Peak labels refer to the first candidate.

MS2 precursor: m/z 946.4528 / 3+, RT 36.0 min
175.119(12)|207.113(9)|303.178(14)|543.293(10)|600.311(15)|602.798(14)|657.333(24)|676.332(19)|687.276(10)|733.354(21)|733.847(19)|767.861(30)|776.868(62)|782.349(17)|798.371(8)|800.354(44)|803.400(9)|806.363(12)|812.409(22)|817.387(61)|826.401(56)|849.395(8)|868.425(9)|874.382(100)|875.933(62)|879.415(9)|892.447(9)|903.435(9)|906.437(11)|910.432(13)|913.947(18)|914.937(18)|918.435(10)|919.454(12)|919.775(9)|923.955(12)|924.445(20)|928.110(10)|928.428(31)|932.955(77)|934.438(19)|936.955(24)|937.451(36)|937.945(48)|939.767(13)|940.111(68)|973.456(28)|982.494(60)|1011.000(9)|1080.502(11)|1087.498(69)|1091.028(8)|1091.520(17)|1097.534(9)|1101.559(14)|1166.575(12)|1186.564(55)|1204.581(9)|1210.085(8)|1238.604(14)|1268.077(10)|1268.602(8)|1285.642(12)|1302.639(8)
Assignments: 874.382: y8, 932.955: b17^2+, 1087.498: y10, 776.868: b14^2+, 875.933: b16^2+, 817.387: y15^2+, 982.494: b18^2+, 826.401: b15^2+, 1186.564: y11, 928.428: b9, 767.861: b14-18^2+, 973.456: y9, 657.333: y6, 733.354: b13^2+, 924.445: b17-17^2+, 676.332: b12^2+, 1091.520: b10, 600.311: y5, 602.798: b11^2+, 303.178: y2, 910.432: b9-18, 175.119: y1, 923.955: b17-18^2+, 1285.642: y12, 1268.077: b24^2+, 1204.581: b11, 1097.534: y20^2+, 868.425: y24^3+, 207.113: a2, 1011.000: b19^2+, 1268.602: y12-17, 1091.028: b20^2+
Ranking: {"SFQGSHGRAYLFNSVVNVGC[Carbamidomethyl]GPAEQR": "99%"}
Monoisotopic mass: 2836.3463 Da | Precursor mass error: -3.4 ppm | Backbone bonds with an ion: 17 of 25 | Measured neutral mass: 2836.337 Da

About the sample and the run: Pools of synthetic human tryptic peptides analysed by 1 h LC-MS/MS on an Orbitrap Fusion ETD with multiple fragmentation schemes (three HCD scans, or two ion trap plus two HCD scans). Conditions of this sample: run type: standard. Fragmentation was carried out by HCD. Material: synthetic peptides.